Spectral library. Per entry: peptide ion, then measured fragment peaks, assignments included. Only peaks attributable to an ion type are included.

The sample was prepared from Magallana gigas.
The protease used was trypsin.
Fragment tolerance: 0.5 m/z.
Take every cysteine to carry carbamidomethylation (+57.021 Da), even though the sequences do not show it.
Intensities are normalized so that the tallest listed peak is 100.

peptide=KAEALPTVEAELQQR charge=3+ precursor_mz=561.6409
303.3 34 y2
397.0 25 b8-H2O++
431.3 67 y3
437.4 15 y7++
470.5 44 b9++
505.9 65 b10++
513.3 53 b5
544.3 85 y4
545.3 30 y4 isotope
627.0 100 b12++
673.4 47 y5
674.5 18 y5 isotope
691.0 71 b13++
711.5 15 b7
744.4 25 y6
755.1 43 b14++
810.5 24 b8
Confidence: almost certain

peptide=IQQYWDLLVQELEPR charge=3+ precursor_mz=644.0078
272.2 66 y2
401.3 63 y3
514.3 43 y4
580.4 48 b9++
709.0 76 b11++
719.3 36 b5
765.6 100 b12++
771.4 62 y6
772.3 36 y6 isotope
781.2 31 y12++
830.1 92 b13++
947.5 36 b7
1060.5 53 b8
Confidence: almost certain